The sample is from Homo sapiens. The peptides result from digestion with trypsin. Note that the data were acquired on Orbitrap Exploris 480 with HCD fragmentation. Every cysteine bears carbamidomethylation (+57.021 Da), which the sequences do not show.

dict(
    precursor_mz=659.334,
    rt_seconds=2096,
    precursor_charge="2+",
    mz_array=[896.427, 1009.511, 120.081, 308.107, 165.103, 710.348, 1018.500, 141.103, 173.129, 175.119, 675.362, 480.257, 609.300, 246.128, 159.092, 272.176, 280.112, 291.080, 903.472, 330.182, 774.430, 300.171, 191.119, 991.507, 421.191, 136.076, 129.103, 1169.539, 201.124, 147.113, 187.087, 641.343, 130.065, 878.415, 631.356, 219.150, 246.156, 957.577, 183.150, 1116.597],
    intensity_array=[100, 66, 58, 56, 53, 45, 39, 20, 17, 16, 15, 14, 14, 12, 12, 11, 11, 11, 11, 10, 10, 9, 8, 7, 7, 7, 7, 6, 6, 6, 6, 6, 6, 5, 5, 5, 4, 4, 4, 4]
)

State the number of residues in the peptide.
A total of 11 residues.

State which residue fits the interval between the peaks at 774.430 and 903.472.
The residue matching the gap of 129.042 is glutamate (E), residue mass 129.043.

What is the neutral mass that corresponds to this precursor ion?
By the relation M = (m/z − 1.00728) × 2, M is 1316.653 Da.

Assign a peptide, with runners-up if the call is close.
LWDEVMQAVAR (99%)

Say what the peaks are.
175.119	y1
246.156	y2
675.362	y6
774.430	y7
903.472	y8
1018.500	y9
300.171	b2
272.176	a2
159.092	imm(W)

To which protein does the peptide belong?
TRPM8 channel-associated factor 1 (TCAF1, Q9Y4C2), residues 690 to 700.

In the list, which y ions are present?
y1, y2, y6, y7, y8 and y9.

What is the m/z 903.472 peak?
m/z 903.472: y8, the last 8 residues (EVMQAVAR), charge 1+.